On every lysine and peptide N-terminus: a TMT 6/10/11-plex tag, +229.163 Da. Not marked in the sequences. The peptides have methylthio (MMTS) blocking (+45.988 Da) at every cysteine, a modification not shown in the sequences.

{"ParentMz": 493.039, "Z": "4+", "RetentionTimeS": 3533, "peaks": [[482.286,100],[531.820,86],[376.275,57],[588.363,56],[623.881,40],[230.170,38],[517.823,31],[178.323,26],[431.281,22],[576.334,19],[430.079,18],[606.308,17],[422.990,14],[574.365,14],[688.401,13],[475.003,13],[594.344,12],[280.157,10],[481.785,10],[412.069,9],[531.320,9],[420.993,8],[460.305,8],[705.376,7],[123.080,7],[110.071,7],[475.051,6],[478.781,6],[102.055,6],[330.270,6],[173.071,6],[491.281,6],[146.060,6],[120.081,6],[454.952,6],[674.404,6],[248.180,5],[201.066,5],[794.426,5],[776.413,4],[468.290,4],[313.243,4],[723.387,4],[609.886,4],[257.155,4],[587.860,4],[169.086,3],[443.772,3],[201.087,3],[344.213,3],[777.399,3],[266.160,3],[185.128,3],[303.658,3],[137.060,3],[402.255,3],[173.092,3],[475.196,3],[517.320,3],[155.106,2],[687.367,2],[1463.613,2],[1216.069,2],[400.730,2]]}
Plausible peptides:
1) NFDKVLAEW(diox)K - 90%
Chemical formula: C83[13C]12H148N17[15N]3O24
Calculated monoisotopic mass: 1968.1289 Da
Share of listed intensity explained: 61%
Cleavages seen: 9 of 9
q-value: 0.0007
Precursor neutral mass: 1968.127 Da
Residues whose order the peaks leave open: none
Interpreted peaks: {"102.055": "imm E", "120.081": "imm F", "173.092": "int. AE-CO", "185.128": "int. LA", "201.087": "int. AE", "230.170": "whole tag", "344.213": "b1", "376.275": "y1", "482.286": "b4^2+", "491.281": "b2", "531.820": "b5^2+", "576.334": "y2-H2O", "588.363": "b6^2+", "594.344": "y2", "606.308": "b3", "623.881": "b7^2+", "688.401": "b8^2+", "705.376": "y3-H2O", "723.387": "y3", "776.413": "y4-H2O", "777.399": "y4-NH3", "794.426": "y4"}

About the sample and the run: Sample organism: Mus musculus. Sample details: strain: C57BL/6J; material: quadriceps muscle; extract: TiO2 phosphopeptide enrichment (acetyl-lysine flow-through); sex: female; mixed groups: young, aged, aged + Corylin, pooled reference. The protease used was trypsin. Spectra from Orbitrap Fusion Lumos.